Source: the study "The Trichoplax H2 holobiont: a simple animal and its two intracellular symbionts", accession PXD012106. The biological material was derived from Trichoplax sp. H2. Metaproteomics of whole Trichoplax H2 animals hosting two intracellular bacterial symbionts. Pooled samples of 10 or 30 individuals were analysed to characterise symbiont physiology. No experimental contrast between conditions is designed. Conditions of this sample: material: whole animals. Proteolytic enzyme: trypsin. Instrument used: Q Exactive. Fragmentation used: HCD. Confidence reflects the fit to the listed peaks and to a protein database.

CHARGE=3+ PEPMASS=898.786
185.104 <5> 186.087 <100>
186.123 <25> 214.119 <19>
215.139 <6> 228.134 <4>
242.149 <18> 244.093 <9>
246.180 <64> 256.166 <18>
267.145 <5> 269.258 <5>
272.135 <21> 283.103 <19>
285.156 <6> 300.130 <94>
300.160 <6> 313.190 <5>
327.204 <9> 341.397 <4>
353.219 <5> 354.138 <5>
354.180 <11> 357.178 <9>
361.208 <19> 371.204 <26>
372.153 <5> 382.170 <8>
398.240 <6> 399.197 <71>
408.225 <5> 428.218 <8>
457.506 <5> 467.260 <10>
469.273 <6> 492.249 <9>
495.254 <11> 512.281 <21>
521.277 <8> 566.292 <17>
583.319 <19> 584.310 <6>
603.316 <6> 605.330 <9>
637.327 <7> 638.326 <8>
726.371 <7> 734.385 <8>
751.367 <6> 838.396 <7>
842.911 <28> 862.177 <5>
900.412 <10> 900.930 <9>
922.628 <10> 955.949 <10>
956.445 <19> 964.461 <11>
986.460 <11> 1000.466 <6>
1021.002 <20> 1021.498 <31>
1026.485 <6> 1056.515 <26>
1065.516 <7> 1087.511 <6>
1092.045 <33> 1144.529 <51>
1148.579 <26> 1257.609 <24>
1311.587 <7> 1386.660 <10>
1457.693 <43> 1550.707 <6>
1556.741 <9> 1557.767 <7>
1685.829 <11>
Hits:
- NANVLAALQDGAVAELGTHDELMDVK 99%
PTMs: none; Calculated mass: 2693.3330 Da; Intensity explained: 82%; Bond coverage: 20 of 25; From protein: Uncharacterized protein (TRIADDRAFT_54423, B3RRZ8); Position in protein: 561-586; Measured neutral mass: 2693.336 Da
Peak assignments: 186.087 b2, 186.123 internal-NV-CO, 214.119 internal-NV, 228.134 internal-GAV, 242.149 internal-LQ, 244.093 internal-QD, 246.180 y2, 256.166 internal-LAA, 272.135 a3, 283.103 b3-NH3, 285.156 internal-ANV, 300.130 b3, 327.204 internal-NVL, 354.138 internal-THD, 357.178 internal-LQD, 361.208 y3, 371.204 a4, 372.153 internal-QDGA, 382.170 b4-NH3, 398.240 internal-ANVL, 399.197 b4, 492.249 y4, 495.254 b5-NH3, 512.281 b5, 566.292 b6-NH3, 583.319 b6, 605.330 y5, 637.327 b7-NH3, 734.385 y6, 842.911 y16^2, 955.949 y18-NH3^2, 956.445 y18-NH3^2 13C, 964.461 y18^2, 986.460 y8, 1021.002 y19^2, 1021.498 y19^2 13C, 1056.515 y20^2, 1087.511 y9, 1092.045 y21^2, 1144.529 y10, 1148.579 y22^2, 1257.609 y11, 1386.660 y12, 1457.693 y13, 1556.741 y14